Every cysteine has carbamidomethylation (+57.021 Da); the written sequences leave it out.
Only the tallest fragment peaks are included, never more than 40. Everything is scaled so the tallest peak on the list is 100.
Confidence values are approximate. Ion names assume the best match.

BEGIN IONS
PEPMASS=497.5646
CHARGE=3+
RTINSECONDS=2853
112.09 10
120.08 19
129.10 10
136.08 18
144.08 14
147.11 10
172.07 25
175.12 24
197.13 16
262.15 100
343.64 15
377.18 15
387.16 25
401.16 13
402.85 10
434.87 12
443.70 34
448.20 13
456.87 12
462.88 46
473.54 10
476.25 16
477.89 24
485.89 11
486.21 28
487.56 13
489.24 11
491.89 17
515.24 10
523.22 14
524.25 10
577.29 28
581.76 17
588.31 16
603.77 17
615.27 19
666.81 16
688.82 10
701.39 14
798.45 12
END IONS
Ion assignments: [(262.15, "y2"), (577.29, "y5"), (172.07, "b2"), (175.12, "y1"), (136.08, "imm(Y)"), (603.77, "y10²⁺"), (491.89, "precursor-NH3³⁺"), (476.25, "y4"), (377.18, "y3"), (144.08, "a2"), (402.85, "y10³⁺"), (688.82, "y12²⁺"), (112.09, "imm(R-NH3)")]
Leading candidate: NGIDIYSLTVDSR and a calcium ion in place of two protons (+37.947 Da), position not fixed by the fragments
How sure: 0.90
Neutral mass: 1489.672 Da

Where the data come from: The sample originates from Mus musculus. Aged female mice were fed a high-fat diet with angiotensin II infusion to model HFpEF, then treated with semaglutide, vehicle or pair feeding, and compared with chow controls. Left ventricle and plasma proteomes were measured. Conditions of this sample: material: blood plasma. Protease: trypsin. Ions fragmented via HCD.